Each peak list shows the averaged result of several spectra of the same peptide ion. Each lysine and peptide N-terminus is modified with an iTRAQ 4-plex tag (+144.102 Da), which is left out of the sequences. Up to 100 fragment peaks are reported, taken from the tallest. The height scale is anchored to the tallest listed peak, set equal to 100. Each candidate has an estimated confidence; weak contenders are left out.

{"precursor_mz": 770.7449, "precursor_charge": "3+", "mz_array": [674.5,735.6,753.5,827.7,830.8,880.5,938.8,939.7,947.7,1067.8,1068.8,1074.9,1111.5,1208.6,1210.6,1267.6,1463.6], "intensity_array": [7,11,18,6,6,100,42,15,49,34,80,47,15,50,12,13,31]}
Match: KASKPTGPSGSPWYGSDR, probability 90%
Modified residues: only the fixed ones; Monoisotopic mass: 2309.2130 Da; Share of listed intensity explained: 71%
Peaks accounted for: 674.5 is b16+++, 830.8 is b4-NH3, 880.5 is y7, 938.8 is b14++ or y17-H2O++, 947.7 is y17++, 1068.8 is b17++, 1111.5 is y10, 1208.6 is y11, 1463.6 is y14

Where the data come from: Organism: Arabidopsis thaliana. Which fragmentation method? CID. Fragment m/z values are accurate only to about 0.5.